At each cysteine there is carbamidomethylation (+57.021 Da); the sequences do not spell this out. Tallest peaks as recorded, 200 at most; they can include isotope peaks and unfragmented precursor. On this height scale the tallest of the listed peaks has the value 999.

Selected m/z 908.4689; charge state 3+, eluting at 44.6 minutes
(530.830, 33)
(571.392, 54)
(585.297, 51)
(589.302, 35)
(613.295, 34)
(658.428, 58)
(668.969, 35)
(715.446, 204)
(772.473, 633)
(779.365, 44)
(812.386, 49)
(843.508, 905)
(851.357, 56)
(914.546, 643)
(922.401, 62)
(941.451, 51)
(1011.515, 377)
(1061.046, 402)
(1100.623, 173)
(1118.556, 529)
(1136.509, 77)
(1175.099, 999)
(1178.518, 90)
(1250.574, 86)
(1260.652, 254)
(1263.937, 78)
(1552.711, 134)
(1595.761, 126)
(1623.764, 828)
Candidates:
1. GFGILDVGYRSEEEAWAAGGSGILLR (highly likely, 90%)
PTMs: none
Error: +4.9 ppm
Bonds covered: 12 of 25
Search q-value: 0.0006
Order taken from the database: G1-I4, G8-E14, G22-R26
Identified fragments: y22²⁺ (1175.099) | y9 (843.508) | b15 (1623.764) | y10 (914.546) | y8 (772.473) | y21²⁺ (1118.556) | y20²⁺ (1061.046) | y19²⁺ (1011.515) | y7 (715.446) | y11 (1100.623) | b14 (1552.711) | y6 (658.428) | y5 (571.392) | b6-H2O (585.297) | b15²⁺ (812.386)

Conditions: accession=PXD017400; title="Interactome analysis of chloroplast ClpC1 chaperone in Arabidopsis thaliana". Species sampled: Arabidopsis thaliana. Conditions of this sample: material: rosette leaf, StrepTactin affinity eluate. Protein digestion was performed with trypsin. The peptides were measured on Q Exactive.